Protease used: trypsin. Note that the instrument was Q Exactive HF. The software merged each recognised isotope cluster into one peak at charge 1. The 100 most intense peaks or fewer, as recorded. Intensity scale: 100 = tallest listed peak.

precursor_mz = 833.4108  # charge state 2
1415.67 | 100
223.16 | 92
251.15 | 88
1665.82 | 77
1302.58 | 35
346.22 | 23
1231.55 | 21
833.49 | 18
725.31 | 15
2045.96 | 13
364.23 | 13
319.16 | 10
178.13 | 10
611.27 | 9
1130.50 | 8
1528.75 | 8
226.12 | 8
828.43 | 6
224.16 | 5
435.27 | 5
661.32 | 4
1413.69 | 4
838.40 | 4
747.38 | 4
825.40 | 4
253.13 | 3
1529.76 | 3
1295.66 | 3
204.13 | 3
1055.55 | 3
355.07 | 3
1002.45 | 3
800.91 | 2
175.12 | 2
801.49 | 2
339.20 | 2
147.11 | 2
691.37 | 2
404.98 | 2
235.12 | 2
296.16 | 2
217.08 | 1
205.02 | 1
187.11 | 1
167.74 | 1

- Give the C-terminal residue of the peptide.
  Lysine [K].

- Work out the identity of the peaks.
  y1 +K = 147.11, y2 +G = 204.13, y3 +D = 319.16, y5 +YE = 611.27, y6 +N = 725.31, y7 +L = 838.40, y9 +EY = 1130.50, y10 +T = 1231.55, y11 +A = 1302.58, y12 +I = 1415.67, y13 +I = 1528.75, b2 +HI = 251.15, b3 +I = 364.23, b4 +A = 435.27, b7 +TEY = 828.43, b9 +LN = 1055.55, y2-NH3 = 187.11, b3-H2O = 346.22, a2 = 223.16, precursor = 1665.82, a2 13C = 224.16, y13 13C = 1529.76

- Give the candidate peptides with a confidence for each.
  HIIATEYLNYEDGK
Certainty: very strong

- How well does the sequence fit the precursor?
  Calculated m/z: 833.4096; error: +1.5 ppm.